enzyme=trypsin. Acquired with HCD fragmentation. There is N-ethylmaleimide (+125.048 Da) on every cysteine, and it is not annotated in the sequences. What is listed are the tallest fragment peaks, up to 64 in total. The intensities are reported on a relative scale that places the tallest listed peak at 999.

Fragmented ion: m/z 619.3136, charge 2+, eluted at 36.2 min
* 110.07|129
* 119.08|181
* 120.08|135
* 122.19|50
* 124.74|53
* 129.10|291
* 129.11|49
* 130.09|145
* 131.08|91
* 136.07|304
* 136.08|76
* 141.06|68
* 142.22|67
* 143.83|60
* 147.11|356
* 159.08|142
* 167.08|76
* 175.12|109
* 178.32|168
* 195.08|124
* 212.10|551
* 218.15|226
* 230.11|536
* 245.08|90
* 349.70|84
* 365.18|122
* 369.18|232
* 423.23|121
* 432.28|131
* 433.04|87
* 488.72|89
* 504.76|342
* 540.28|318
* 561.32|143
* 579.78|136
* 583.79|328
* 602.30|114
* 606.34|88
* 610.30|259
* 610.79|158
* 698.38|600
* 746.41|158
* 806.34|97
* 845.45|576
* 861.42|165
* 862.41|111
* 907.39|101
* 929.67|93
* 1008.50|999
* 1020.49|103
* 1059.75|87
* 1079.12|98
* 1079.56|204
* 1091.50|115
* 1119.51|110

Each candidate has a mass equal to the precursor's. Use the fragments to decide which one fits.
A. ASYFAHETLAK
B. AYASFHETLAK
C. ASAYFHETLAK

(C)
A count of matched b and y ions gives 14 for A, 13 for B and 19 for C.

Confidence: near certain
Fragment matches:
ion	m/z
y8	1008.50
y6	698.38
y7	845.45
b3-H2O	212.10
b3	230.11
y1	147.11
y8++	504.76
y10++	583.79
y9++	540.28
immonium Y	136.07
y1-H2O	129.10
p-H2O++	610.30
y2	218.15
y9	1079.56
p-NH3++	610.79
y1-NH3	130.09
y5	561.32
b2	159.08
immonium F	120.08
y4	432.28
immonium H	110.07
y7++	423.23
b10	1091.50
b9	1020.49
b8	907.39
b7	806.34
a2	131.08
y6++	349.70
b2-H2O	141.06